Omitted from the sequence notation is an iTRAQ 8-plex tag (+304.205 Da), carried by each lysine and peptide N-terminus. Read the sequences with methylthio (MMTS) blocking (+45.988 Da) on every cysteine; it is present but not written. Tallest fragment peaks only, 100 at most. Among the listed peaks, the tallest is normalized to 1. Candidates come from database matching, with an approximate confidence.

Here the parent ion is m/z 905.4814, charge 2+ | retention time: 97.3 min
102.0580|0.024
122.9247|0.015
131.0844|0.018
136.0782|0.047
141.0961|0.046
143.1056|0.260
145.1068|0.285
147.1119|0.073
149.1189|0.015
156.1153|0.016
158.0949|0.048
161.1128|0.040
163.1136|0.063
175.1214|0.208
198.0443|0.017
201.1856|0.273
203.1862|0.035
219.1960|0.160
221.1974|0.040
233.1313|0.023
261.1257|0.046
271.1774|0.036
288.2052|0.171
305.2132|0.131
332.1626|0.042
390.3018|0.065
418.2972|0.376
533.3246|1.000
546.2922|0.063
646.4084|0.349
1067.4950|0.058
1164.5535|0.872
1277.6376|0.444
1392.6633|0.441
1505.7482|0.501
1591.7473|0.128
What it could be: {"IDIPYAASEEELR": "high, 99%"}
PTMs: only the fixed ones
Mass error: +1.1 ppm
Backbone bonds with an ion: 7 of 12
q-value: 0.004
Residues the ladder does not order: Y5-E9
Peak annotations: 175.1214 -> y1, 288.2052 -> y2, 546.2922 -> y4, 1067.4950 -> y9, 1164.5535 -> y10, 1277.6376 -> y11, 1392.6633 -> y12, 418.2972 -> b1, 533.3246 -> b2, 646.4084 -> b3, 158.0949 -> y1-NH3, 271.1774 -> y2-NH3, 390.3018 -> a1, 261.1257 -> internal-PY, 332.1626 -> internal-PYA, 136.0782 -> Y immonium, 305.2132 -> intact tag

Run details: The study covers Lupinus albus and Lupinus mutabilis. Enzyme: trypsin. Run on Q Exactive.